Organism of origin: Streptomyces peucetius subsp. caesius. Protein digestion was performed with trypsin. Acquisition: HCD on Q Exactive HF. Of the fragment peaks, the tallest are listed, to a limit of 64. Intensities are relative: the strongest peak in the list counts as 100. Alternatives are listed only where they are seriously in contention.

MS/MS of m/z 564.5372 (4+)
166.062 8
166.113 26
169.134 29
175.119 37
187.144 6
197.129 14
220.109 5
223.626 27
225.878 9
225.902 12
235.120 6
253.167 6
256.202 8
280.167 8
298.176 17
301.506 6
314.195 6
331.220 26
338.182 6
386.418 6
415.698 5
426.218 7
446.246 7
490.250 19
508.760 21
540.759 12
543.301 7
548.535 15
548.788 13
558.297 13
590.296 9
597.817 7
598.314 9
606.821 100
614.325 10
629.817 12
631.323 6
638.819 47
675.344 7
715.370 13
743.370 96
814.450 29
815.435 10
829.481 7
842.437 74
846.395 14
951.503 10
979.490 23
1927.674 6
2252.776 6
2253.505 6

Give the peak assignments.
175.119 is y1 +R | 331.220 is y2 +R | 166.113 is y2(2+) | 446.246 is y3 +D | 223.626 is y3(2+) | 540.759 is y9(2+) | 590.296 is y10(2+) +V | 638.819 is y11(2+) +P | 614.325 is b6 | 743.370 is b7 +E | 842.437 is b8 +V | 979.490 is b9 +H | 490.250 is b9(2+) | 314.195 is y2-NH3 | 508.760 is y9-CH4SO(2+) | 558.297 is y10-CH4SO(2+) | 606.821 is y11-CH4SO(2+) | 629.817 is y11-H2O(2+) | 253.167 is b2-NH3 | 235.120 is b4-NH3(2+) | 715.370 is a7 | 951.503 is a9 | 548.535 is precursor-CH4SO(4+) | 169.134 is internal PV-CO | 197.129 is internal PV | 280.167 is internal PVT-H2O | 298.176 is internal PVT | 548.788 is precursor-CH4SO(4+) M+1

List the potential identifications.
LRESGAEVHPVTLTGM[+15.9949]DDRR
Confidence: almost certain, 99%

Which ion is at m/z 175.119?
It is y1 at m/z 175.119: the last residue (R), charge 1+.

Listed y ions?
y1, y2, y3, y9, y10 and y11.

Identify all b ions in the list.
b6, b7, b8 and b9.